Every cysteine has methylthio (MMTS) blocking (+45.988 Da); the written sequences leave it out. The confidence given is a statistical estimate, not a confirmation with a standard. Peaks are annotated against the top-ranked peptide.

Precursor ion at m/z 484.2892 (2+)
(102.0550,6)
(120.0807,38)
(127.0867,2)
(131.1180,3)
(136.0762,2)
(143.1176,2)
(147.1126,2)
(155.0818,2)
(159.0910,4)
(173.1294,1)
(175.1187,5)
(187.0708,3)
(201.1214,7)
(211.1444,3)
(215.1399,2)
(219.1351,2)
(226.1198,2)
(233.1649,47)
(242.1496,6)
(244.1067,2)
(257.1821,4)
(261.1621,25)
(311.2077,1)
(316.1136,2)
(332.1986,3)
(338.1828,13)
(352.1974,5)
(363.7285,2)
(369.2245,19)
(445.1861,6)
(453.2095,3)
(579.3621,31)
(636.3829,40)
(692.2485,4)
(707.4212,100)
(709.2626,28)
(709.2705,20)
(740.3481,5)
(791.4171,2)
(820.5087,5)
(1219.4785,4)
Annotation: y1 +R = 175.1187; y3 +PP = 369.2245; y5 +PL = 579.3621; y6 +G = 636.3829; y7 +A = 707.4212; y8 +L = 820.5087; b2 +FL = 261.1621; b3 +A = 332.1986; y3-NH3 = 352.1974; a2 = 233.1649; int GP-CO = 127.0867; int GP = 155.0818; int PL = 211.1444; int AGP = 226.1198; int LAG = 242.1496; imm. F = 120.0807
Candidates:
#1 FLAGPLPPR (confidence 0.99)
Mods: none
Elemental formula: C47H74N12O10
Calculated monoisotopic mass: 966.5651 Da
Mass error: -1.3 ppm
Matched intensity: 71%
Backbone bonds with an ion: 6 of 8

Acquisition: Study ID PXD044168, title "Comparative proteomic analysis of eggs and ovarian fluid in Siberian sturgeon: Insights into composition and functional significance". The sample comes from Acipenser baerii. Digestion was done with trypsin. The peptides were measured on Orbitrap Exploris 480.